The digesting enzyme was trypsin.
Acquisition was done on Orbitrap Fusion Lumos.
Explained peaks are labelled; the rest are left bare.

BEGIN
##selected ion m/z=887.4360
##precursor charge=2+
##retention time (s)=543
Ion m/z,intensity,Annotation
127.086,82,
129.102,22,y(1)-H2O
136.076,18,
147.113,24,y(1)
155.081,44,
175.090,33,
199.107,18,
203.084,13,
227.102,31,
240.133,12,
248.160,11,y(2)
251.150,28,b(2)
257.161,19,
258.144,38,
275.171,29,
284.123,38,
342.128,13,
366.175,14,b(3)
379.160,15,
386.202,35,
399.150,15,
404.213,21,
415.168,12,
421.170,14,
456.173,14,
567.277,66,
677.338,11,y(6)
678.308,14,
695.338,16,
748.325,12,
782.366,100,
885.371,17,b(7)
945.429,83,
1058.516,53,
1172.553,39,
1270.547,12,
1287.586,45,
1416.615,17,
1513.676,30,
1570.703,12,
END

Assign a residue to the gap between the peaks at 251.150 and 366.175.
Observed difference: 115.025. Matching residue: aspartate (D). Residue mass: 115.027.

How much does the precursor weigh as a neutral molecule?
The expression (m/z − 1.00728) × 2 evaluates to 1772.857 Da.

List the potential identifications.
LHDFQDEIVENSVTK, very strong, 99%

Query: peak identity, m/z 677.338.
The m/z 677.338 peak is y(6), meaning the last 6 residues (ENSVTK), charge 1+.

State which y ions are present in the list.
y1, y2 and y6.

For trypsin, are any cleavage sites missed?
The peptide contains none.